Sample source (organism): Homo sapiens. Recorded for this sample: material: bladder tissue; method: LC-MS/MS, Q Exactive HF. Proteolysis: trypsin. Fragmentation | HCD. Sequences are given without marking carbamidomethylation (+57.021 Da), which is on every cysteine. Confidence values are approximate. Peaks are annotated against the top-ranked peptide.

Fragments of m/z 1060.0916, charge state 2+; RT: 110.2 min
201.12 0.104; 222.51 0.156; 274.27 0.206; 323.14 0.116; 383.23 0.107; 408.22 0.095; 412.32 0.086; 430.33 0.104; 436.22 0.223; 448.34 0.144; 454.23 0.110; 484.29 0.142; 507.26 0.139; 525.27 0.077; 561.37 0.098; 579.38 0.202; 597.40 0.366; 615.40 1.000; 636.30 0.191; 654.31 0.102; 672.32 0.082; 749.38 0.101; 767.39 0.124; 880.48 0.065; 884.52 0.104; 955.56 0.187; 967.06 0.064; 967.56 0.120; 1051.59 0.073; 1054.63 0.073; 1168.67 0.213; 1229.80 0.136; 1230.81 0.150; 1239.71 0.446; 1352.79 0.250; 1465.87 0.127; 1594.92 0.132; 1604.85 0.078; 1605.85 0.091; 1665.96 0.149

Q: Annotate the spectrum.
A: y4 = 484.29, y8 = 884.52, y9 = 955.56, y10 = 1054.63, y11 = 1168.67, y12 = 1239.71, y13 = 1352.79, y14 = 1465.87, y15 = 1594.92, y16 = 1665.96, y19^2 = 967.06, b5 = 454.23, b6 = 525.27, b7 = 654.31, b8 = 767.39, b9 = 880.48, b4-18 = 323.14, b5-18 = 436.22, b6-18 = 507.26, b7-18 = 636.30, b8-18 = 749.38, precursor-17^2 = 1051.59, internal SI = 201.12, y19^2 13C = 967.56

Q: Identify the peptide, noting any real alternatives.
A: EGPGLAELLANVASSILSHIK
Estimated confidence: confident, 99%
Alternatives: none found

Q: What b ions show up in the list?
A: b5, b6, b7, b8 and b9.

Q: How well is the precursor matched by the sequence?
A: Error +0.1 ppm vs. calculated m/z 1060.0915.

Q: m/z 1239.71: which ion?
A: m/z 1239.71 is y12: the last 12 residues (ANVASSILSHIK), charge 1+.